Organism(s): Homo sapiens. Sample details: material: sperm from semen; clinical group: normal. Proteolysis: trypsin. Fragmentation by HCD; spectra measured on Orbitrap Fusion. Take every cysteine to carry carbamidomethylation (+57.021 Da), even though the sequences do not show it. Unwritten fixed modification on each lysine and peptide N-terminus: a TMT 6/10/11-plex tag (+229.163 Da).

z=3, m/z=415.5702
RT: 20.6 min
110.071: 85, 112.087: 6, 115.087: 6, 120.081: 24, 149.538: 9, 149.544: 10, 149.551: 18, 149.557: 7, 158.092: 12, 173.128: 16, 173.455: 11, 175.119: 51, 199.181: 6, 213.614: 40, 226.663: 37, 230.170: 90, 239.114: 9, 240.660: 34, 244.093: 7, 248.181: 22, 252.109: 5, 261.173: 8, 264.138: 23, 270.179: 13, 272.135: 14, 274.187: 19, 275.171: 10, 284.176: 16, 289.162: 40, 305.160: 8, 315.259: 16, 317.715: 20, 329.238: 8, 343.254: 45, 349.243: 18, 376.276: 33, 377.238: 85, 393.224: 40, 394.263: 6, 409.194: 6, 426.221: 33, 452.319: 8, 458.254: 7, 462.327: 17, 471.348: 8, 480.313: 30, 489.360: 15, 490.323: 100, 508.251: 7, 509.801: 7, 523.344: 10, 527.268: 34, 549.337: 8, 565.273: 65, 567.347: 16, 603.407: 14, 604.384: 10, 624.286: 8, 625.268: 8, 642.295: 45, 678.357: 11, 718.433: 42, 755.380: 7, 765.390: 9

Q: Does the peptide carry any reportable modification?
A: None.

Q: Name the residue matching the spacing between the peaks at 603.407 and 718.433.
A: Delta = 115.026; match: aspartate (D) (residue mass 115.027).

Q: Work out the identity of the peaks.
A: 175.12 [y1]; 289.16 [y2]; 426.22 [y3]; 213.61 [y3++]; 527.27 [y4]; 264.14 [y4++]; 642.30 [y5]; 755.38 [y6]; 377.24 [b1]; 490.32 [b2]; 603.41 [b3]; 718.43 [b4]; 158.09 [y1-NH3]; 272.14 [y2-NH3]; 409.19 [y3-NH3]; 624.29 [y5-H2O]; 625.27 [y5-NH3]; 349.24 [a1]; 462.33 [a2]; 239.11 [internal-TH]; 252.11 [internal-HN]; 110.07 [H immonium]; 112.09 [R-NH3 immonium]; 120.08 [F immonium]; 230.17 [tag ion]

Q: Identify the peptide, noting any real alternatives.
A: FLIDTHNR [99%]

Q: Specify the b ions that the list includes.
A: b1, b2, b3 and b4.

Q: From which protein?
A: CD109 antigen (CD109, Q6YHK3), residues 1220 to 1227.

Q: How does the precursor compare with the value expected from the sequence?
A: Calculation gives m/z 415.5698, hence an error of +0.9 ppm.

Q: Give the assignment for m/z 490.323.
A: The peak at m/z 490.323 is the ion b2, which here means the first 2 residues (FL), charge 1+.